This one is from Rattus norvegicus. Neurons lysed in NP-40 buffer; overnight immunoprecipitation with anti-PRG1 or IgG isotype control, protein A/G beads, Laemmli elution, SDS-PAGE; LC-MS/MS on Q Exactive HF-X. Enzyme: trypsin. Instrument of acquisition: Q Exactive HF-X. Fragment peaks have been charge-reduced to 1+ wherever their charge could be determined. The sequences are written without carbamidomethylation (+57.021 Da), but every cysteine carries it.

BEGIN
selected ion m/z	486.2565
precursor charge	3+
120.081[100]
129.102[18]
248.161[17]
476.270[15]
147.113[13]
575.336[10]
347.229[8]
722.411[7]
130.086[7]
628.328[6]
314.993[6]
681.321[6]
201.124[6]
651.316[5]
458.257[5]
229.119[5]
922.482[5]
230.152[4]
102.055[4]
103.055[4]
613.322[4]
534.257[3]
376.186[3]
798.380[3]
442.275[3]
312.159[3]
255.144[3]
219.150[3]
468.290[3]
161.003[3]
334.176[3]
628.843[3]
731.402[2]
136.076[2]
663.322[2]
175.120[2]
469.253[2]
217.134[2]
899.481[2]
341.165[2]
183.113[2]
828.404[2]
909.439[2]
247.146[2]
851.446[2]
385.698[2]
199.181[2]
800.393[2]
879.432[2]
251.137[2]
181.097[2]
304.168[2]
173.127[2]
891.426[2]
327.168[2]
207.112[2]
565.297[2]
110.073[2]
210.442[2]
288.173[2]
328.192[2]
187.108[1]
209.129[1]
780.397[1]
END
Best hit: unassigned
Measured neutral mass: 1455.748 Da